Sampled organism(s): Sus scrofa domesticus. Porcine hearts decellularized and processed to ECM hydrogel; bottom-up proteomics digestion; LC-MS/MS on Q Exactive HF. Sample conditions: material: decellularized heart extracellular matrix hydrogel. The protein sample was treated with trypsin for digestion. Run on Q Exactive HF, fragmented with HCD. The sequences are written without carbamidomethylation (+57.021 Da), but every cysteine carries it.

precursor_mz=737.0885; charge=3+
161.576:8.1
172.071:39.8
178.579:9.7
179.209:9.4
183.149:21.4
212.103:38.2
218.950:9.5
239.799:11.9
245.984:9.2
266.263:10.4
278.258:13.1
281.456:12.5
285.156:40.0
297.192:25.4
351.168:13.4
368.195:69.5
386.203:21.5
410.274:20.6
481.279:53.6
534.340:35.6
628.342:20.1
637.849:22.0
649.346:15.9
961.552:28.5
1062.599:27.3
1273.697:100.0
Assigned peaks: [(534.340, "y(4)"), (961.552, "y(9)"), (481.279, "y(9)++"), (1062.599, "y(10) +T"), (1273.697, "y(12) +PN"), (172.071, "b(1) +(+43.01)-Q"), (285.156, "b(2) +L"), (386.203, "b(3) +T"), (628.342, "y(12)-H2O++"), (368.195, "b(3)-H2O"), (212.103, "int PN")]
Candidates, best first:
1. (+43.01)-QLTLLGGPIPNTGAALDFVLR (40%)